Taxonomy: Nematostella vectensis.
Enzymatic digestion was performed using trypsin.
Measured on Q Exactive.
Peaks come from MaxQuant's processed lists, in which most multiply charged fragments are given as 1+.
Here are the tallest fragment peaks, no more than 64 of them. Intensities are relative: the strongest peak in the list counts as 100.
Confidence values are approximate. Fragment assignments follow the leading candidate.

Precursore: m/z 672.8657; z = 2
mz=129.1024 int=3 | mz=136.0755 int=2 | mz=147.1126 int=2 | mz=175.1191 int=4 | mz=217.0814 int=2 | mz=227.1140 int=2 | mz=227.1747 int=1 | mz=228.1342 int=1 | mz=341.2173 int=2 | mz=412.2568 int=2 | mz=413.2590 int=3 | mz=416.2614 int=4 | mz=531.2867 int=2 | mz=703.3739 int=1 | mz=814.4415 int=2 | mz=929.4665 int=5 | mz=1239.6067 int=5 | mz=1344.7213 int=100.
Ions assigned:
y_1 +R: 175.1191
y_3 +LQ: 416.2614
y_4 +D: 531.2867
b_7: 814.4415
b_8 +D: 929.4665
b_2-NH3: 227.1140
precursor: 1344.7213
Possible peptides:
#1 SRLQITDDLQR (fairly high)
Modified residues: none
Formula: C55H97N19O20
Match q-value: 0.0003
Order not fixed by the main ion series: S1-D7, L9-Q10